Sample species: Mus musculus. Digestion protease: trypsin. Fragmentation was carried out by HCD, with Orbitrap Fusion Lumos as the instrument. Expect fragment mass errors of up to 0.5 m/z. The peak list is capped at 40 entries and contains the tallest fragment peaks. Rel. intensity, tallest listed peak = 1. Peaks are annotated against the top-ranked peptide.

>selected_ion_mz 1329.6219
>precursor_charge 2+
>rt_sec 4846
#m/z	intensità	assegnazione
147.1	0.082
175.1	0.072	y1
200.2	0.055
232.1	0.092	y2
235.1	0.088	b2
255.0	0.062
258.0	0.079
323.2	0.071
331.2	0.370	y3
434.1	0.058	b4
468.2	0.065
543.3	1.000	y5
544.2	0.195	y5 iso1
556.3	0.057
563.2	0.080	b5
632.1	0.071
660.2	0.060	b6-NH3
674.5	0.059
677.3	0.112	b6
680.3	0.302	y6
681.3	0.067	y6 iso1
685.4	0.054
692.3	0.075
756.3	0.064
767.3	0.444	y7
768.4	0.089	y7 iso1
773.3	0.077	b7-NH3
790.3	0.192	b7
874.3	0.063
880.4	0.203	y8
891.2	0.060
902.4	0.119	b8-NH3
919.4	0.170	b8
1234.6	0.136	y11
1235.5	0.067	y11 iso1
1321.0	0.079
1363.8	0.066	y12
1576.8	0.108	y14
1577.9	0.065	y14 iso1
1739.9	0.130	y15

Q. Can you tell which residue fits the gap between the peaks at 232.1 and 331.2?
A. Peak-to-peak difference 99.1; matches valine (V), residue mass 99.1.

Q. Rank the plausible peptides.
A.
* YAAQENLEYNVEPQEISHPDVGR (very high, 99%)

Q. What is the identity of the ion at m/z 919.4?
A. Ion b8 is the peak at m/z 919.4: the first 8 residues (YAAQENLE), charge 1+.

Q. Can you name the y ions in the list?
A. y1, y2, y3, y5, y6, y7, y8, y11, y12, y14 and y15.

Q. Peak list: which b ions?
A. b2, b4, b5, b6, b7 and b8.

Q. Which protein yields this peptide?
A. F-box only protein 21 (Fbxo21, Q8VDH1), residues 562 to 584.